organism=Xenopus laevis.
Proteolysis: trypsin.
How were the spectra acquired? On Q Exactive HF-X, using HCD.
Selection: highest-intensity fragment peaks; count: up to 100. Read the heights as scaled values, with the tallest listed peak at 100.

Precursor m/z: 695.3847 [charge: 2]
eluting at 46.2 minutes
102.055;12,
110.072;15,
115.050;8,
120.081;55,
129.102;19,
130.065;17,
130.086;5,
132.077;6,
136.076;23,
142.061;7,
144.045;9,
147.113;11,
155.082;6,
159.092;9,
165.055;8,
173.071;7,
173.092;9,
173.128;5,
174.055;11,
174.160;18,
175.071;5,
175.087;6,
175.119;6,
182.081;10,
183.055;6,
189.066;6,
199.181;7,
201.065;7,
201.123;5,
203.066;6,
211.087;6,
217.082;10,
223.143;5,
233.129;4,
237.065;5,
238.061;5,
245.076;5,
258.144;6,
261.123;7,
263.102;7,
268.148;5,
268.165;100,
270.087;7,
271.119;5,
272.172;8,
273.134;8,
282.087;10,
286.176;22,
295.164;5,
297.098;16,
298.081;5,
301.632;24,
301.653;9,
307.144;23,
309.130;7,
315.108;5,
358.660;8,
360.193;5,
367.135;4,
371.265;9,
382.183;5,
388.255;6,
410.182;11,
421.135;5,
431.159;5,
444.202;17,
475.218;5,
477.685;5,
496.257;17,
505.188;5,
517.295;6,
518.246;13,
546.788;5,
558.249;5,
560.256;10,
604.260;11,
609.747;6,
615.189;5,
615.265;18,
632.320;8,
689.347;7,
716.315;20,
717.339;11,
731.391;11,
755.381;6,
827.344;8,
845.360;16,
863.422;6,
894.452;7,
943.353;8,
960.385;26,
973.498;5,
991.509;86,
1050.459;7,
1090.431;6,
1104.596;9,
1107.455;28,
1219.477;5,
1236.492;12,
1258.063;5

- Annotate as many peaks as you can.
  268.165: b3-H2O
991.509: y8
136.076: imm. Y
286.176: b3
129.102: y1-H2O
496.257: y8++
102.055: imm. E
147.113: y1
604.260: internal-PYVDE
731.391: y6
173.092: b2
1104.596: y9
632.320: y5
894.452: y7
258.144: y2-NH3
388.255: y3
517.295: y4
155.082: b2-H2O
360.193: internal-PYV
973.498: y8-H2O
475.218: internal-PYVD
130.086: y1-NH3

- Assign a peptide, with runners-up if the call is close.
  ATLLPYVDELQK
How sure: 99%

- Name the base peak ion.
  The ion b3-H2O gives the peak at m/z 268.165; it corresponds to the first 3 residues (ATL), charge 1+ after loss of water.